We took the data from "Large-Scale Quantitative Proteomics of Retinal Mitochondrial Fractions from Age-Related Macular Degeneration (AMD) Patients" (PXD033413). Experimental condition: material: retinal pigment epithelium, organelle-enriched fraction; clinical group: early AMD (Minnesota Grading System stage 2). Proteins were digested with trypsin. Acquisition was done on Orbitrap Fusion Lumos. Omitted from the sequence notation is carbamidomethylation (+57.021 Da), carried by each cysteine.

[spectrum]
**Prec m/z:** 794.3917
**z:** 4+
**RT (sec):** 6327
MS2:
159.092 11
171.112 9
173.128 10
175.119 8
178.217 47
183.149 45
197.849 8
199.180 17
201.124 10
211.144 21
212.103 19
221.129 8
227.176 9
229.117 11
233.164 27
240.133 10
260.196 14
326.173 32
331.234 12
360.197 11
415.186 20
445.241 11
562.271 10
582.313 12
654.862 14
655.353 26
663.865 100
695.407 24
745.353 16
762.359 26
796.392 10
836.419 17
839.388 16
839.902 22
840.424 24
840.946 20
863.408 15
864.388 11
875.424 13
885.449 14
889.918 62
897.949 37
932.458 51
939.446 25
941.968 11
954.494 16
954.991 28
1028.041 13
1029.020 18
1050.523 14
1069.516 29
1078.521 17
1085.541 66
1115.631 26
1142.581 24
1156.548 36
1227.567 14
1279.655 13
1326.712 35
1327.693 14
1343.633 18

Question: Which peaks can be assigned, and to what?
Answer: 175.119 -> y1 | 360.197 -> y3 | 562.271 -> y5 | 762.359 -> y7 | 875.424 -> y8 | 932.458 -> y9 | 1069.516 -> y10 | 1156.548 -> y11 | 745.353 -> y13^2 | 839.388 -> y15^2 | 889.918 -> y16^2 | 939.446 -> y17^2 | 229.117 -> b2 | 695.407 -> b6 | 1279.655 -> b12-H2O | 201.124 -> a2 | 159.092 -> Imm-W

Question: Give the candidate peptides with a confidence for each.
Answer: IDQKPLPTTDSTVTSTFWSHGLAEMAGQR
Estimated confidence: confident, 99%